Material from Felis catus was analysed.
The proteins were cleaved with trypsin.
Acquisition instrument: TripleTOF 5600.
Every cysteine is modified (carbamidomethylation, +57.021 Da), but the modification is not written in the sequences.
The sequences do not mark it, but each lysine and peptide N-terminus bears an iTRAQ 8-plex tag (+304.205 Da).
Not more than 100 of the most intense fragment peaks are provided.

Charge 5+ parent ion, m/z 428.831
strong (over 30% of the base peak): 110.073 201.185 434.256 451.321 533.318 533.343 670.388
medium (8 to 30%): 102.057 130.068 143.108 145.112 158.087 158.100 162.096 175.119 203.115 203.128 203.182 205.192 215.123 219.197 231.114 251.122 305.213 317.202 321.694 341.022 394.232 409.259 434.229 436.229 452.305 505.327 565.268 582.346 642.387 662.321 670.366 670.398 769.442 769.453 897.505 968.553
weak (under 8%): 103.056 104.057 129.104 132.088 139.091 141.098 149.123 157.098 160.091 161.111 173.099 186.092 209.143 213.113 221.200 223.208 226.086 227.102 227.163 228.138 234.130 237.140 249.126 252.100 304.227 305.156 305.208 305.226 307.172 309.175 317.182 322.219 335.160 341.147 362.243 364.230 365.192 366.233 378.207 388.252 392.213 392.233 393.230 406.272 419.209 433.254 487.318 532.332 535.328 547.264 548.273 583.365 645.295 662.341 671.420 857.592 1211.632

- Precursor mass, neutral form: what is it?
  2139.119 Da, from (m/z − 1.00728) × 5.

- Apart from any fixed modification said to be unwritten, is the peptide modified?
  None to report.

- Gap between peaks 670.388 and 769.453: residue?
  Here the gap is 99.065, a match for valine (V) with its residue mass of 99.068.

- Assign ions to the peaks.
  y1 +K at 451.321, b1 +E at 434.256, b2 +V at 533.318, b3 +H at 670.388, b4 +V at 769.453, b5 +Q at 897.505, b6 +A at 968.553, b8 +EN at 1211.632, a2 at 505.327, a3 at 642.387, int(HVQ) at 365.192, int(HVQA) at 436.229, imm H at 110.073, tag ion at 305.213

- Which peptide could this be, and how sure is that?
  EVHVQAENAEFMK
Confidence in the match: high, 99%
Not ruled out: -

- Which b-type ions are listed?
  b1, b2, b3, b4, b5, b6 and b8.

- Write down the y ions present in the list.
  y1.

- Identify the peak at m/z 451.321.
  m/z 451.321 corresponds to y1, i.e. the last residue (K), charge 1+.

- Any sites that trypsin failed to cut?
  Missed sites: 0.